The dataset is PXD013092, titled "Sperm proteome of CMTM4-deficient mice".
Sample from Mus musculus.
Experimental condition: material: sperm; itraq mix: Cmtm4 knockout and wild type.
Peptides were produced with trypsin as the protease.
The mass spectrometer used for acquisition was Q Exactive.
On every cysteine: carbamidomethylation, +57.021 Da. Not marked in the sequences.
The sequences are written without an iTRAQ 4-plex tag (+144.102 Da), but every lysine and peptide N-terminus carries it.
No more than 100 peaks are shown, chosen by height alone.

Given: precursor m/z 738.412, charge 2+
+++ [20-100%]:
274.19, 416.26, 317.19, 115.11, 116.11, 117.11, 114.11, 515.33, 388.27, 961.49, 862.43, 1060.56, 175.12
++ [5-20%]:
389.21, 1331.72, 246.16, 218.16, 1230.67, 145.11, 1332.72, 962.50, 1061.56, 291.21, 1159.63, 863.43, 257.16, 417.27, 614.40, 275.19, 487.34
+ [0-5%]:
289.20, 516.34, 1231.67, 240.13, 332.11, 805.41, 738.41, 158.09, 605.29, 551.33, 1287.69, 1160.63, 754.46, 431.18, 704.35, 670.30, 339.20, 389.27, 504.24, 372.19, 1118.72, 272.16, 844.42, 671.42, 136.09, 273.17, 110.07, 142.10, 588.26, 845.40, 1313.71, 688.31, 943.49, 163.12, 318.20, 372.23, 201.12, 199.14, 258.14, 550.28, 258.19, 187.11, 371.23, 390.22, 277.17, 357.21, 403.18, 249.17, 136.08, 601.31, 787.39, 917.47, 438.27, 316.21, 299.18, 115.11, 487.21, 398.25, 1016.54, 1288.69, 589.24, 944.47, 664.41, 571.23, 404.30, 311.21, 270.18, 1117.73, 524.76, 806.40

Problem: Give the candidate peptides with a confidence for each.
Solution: TAVVVGTVTDDVR (almost certain, 99%)

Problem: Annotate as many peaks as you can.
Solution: [(114.11, "reporter"), (115.11, "reporter"), (115.11, "reporter"), (116.11, "reporter"), (117.11, "reporter"), (145.11, "cleaved tag"), (158.09, "y1-NH3"), (175.12, "y1"), (199.14, "internal-VV"), (201.12, "internal-TV"), (218.16, "a1"), (240.13, "internal-VGT-H2O"), (246.16, "b1"), (257.16, "y2-NH3"), (258.14, "internal-VGT"), (270.18, "internal-AVV"), (274.19, "y2"), (275.19, "y2 isotope"), (289.20, "a2"), (299.18, "b2-H2O"), (317.19, "b2"), (318.20, "b2 isotope"), (332.11, "internal-TDD"), (357.21, "internal-VVGT"), (372.19, "y3-NH3"), (388.27, "a3"), (389.21, "y3"), (389.27, "a3 isotope"), (390.22, "y3 isotope"), (398.25, "b3-H2O"), (416.26, "b3"), (417.27, "b3 isotope"), (431.18, "internal-VTDD"), (487.21, "y4-NH3"), (487.34, "a4"), (504.24, "y4"), (515.33, "b4"), (516.34, "b4 isotope"), (588.26, "y5-NH3"), (605.29, "y5"), (614.40, "b5"), (671.42, "b6"), (704.35, "y6"), (738.41, "parent++"), (754.46, "b7-H2O"), (787.39, "y7-H2O"), (805.41, "y7"), (806.40, "y7 isotope"), (844.42, "y8-H2O"), (845.40, "y8-NH3"), (862.43, "y8"), (863.43, "y8 isotope"), (943.49, "y9-H2O"), (944.47, "y9-NH3"), (961.49, "y9"), (962.50, "y9 isotope"), (1060.56, "y10"), (1061.56, "y10 isotope"), (1159.63, "y11"), (1160.63, "y11 isotope"), (1230.67, "y12"), (1231.67, "y12 isotope")]

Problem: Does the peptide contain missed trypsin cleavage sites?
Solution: No site was missed.